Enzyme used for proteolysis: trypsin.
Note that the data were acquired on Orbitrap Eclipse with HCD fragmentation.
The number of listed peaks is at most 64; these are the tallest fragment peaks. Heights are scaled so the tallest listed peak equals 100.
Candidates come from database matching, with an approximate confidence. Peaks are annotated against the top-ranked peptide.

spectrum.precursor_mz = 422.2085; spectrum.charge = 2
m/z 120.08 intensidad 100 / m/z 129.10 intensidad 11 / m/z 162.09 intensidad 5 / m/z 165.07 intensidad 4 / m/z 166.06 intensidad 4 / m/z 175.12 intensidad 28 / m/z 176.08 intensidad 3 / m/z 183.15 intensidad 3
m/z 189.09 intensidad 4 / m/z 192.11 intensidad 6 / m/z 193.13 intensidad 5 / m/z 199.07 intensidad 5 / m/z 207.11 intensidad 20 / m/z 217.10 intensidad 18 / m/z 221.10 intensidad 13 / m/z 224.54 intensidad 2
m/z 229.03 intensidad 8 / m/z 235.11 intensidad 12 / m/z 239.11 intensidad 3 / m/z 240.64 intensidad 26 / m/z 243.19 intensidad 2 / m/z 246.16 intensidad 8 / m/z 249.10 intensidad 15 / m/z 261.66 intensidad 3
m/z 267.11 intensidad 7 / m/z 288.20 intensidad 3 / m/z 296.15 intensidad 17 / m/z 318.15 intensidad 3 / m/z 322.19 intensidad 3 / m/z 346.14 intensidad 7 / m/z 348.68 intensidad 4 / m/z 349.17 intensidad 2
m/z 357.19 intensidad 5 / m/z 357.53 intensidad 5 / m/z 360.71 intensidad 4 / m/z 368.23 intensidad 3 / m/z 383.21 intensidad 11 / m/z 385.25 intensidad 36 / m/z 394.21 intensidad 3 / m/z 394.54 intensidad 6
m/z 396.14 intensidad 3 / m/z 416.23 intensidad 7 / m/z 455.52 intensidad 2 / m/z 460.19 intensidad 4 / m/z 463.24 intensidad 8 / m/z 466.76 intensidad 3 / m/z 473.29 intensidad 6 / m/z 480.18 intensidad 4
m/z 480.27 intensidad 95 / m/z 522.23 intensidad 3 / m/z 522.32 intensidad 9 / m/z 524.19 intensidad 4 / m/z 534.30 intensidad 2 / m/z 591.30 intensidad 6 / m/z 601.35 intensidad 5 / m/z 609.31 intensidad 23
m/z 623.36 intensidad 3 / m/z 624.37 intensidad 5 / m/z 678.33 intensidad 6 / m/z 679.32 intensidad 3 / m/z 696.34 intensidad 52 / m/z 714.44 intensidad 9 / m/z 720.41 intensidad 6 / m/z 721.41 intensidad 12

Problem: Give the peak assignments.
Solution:
  175.12 y(1)
  246.16 y(2)
  383.21 y(3)
  480.27 y(4)
  240.64 y(4) 2+
  609.31 y(5)
  696.34 y(6)
  348.68 y(6) 2+
  235.11 b(2)
  463.24 y(4)-NH3
  591.30 y(5)-H2O
  296.15 y(5)-H2O 2+
  678.33 y(6)-H2O
  217.10 b(2)-H2O
  346.14 b(3)-H2O
  207.11 a(2)
  120.08 imm(F)

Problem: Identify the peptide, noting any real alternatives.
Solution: FSEPHAR
Match probability: 99%